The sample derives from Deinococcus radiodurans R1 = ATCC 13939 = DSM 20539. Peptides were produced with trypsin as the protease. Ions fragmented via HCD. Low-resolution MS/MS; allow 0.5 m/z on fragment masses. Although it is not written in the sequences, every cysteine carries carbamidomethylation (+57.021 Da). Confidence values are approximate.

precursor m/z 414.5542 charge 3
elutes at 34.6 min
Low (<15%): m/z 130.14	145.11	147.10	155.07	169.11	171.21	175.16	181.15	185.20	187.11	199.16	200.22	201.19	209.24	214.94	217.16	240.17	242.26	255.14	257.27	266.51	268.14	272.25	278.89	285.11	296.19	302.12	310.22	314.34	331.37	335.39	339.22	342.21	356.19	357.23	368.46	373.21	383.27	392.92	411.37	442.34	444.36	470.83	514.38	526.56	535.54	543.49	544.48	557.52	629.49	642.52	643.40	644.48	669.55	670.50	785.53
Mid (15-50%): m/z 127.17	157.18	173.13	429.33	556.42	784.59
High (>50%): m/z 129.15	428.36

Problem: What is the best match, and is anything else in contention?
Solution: GDEGVDLKPGVR (secure, 99%)

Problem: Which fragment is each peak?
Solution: 175.16 = y1, 331.37 = y3, 428.36 = y4, 214.94 = y4 2+, 556.42 = y5, 669.55 = y6, 784.59 = y7, 392.92 = y7 2+, 442.34 = y8 2+, 470.83 = y9 2+, 535.54 = y10 2+, 173.13 = b2, 302.12 = b3, 157.18 = y1-H2O, 257.27 = y2-NH3, 411.37 = y4-NH3, 155.07 = b2-H2O, 342.21 = b4-NH3, 145.11 = a2, 429.33 = y4 isotope, 557.52 = y5 isotope, 670.50 = y6 isotope, 785.53 = y7 isotope